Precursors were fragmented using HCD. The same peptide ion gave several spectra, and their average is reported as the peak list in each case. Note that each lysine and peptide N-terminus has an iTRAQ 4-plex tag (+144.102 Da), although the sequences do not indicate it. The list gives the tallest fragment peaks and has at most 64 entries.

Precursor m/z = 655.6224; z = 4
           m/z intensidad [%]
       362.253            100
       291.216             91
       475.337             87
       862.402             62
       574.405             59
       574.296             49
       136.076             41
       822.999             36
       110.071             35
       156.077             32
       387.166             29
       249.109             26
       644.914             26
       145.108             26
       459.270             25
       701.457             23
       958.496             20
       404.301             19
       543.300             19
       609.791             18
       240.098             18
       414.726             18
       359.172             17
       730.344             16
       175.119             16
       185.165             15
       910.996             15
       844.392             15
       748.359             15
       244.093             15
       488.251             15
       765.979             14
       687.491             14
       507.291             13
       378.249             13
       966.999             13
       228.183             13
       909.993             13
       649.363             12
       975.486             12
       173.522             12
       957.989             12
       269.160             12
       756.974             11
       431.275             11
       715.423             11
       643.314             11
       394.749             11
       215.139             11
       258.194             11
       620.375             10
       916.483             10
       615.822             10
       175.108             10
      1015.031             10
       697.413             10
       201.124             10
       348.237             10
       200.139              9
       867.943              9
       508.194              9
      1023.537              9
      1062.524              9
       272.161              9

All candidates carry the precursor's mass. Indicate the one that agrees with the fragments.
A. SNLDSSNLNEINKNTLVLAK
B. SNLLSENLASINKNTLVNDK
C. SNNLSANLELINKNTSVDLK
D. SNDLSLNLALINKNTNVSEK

Candidate A. Matched b and y ions per candidate: 17 for A, 2 for B, 3 for C and 3 for D.

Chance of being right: 99%
Annotation: intact tag at 145.108, int. TL at 215.139, int. NE at 244.093, y1 at 291.216, y2 at 362.253, a3 at 431.275, b3 at 459.270, y3 at 475.337, b4 at 574.296, y4 at 574.405, b5-18 at 643.314, y9(2+) at 644.914, y5 at 687.491, y10(2+) at 701.457, b6-18 at 730.344, b6 at 748.359, y11-18(2+) at 756.974, y11(2+) at 765.979, y12(2+) at 822.999, b7-18 at 844.392, b7 at 862.402, b14(2+) at 916.483, b15-18(2+) at 957.989, b15-18(2+) isotope at 958.496, b15(2+) at 966.999, b8 at 975.486, b16-17(2+) at 1015.031, b16(2+) at 1023.537